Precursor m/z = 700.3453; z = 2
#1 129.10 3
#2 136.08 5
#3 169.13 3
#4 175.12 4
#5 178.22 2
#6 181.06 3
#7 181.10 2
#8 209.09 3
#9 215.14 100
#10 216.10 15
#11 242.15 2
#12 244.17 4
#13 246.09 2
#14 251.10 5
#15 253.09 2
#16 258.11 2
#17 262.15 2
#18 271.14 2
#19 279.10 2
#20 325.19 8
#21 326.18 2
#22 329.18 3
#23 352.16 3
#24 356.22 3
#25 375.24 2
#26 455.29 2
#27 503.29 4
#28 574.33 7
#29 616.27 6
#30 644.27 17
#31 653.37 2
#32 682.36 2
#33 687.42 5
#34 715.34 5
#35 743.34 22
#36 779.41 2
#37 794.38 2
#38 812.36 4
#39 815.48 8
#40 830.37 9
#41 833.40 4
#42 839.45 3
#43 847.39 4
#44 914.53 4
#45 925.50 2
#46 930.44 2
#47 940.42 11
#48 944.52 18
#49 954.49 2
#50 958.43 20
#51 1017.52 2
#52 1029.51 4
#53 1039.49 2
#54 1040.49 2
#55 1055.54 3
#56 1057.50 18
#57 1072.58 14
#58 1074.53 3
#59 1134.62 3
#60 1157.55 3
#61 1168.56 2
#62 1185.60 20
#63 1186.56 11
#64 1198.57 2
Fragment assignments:
ion	m/z
y(2)	215.14
b(2)	279.10
b(5)	644.27
b(6)	743.34
b(7)	830.37
b(8)	958.43
b(9)	1057.50
y(3)-H2O	325.19
y(3)-NH3	326.18
b(7)-H2O	812.36
b(8)-H2O	940.42
b(9)-H2O	1039.49
a(2)	251.10
a(5)	616.27
a(6)	715.34
a(8)	930.44
a(9)	1029.51
int. SQ	216.10
int. DH	253.09
int. DHV	352.16
imm Y	136.08
b(9)-H2O 13C	1040.49
Candidate: DYIDHVSQVQPV
How sure: 0.99
PTMs: none; Chemical formula: C62H94N16O21; Calculated mass: 1398.6779 Da; Precursor mass error: -1.4 ppm; Intensity explained: 60%; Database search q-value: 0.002; Protein's organism: Homo sapiens; Neutral mass: 1398.676 Da; Residues the ladder does not order: D1-Y2, I3-H5, P11-V12

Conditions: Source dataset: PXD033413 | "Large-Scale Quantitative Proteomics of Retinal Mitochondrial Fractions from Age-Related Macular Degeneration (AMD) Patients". Sample: Homo sapiens. Recorded for this sample: material: retinal pigment epithelium, organelle-enriched fraction; clinical group: no AMD (Minnesota Grading System stage 1). The protein sample was treated with trypsin for digestion. The experiment used Orbitrap Fusion Lumos as its mass spectrometer.